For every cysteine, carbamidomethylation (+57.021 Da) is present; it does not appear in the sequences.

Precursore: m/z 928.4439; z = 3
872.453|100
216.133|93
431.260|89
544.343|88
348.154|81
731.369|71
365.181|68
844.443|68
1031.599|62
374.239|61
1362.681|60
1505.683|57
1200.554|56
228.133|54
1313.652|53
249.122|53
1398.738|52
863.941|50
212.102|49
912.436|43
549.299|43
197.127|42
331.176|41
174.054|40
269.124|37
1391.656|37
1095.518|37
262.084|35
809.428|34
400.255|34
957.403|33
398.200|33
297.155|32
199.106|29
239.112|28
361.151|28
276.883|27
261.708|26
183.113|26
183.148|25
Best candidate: SKM(+15.99)NVTFLLNNPEHTETFDALW(+31.99)K
ID confidence: 0.40
Lower-ranked matches: another sequence or form (0.60)
Precursor neutral mass: 2782.310 Da
Peak labels:
872.453|100 <?>
216.133|93 <b2>
431.260|89 <?>
544.343|88 <?>
348.154|81 <y2-NH3>
731.369|71 <?>
365.181|68 <y2>
844.443|68 <?>
1031.599|62 <?>
374.239|61 <int(FLL)>
1362.681|60 <?>
1505.683|57 <y12>
1200.554|56 <?>
228.133|54 <?>
1313.652|53 <?>
249.122|53 <?>
1398.738|52 <?>
863.941|50 <?>
212.102|49 <?>
912.436|43 <y7>
549.299|43 <y4>
197.127|42 <?>
331.176|41 <?>
174.054|40 <?>
269.124|37 <?>
1391.656|37 <?>
1095.518|37 <y18-H2O 2+>
262.084|35 <?>
809.428|34 <?>
400.255|34 <?>
957.403|33 <?>
398.200|33 <?>
297.155|32 <?>
199.106|29 <b2-NH3>
239.112|28 <b4 2+>
361.151|28 <int(M(+15.99)NV)>
276.883|27 <?>
261.708|26 <?>
183.113|26 <?>
183.148|25 <?>

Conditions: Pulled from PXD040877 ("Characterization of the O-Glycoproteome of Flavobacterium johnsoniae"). In terms of species, the sample is from Flavobacterium johnsoniae UW101. Sample details: strain: UW101; material: soluble fraction; extract: SDS-PAGE gel bands, trypsin digest. Digestion of the proteins employed trypsin. Acquisition was done on Orbitrap Fusion Lumos.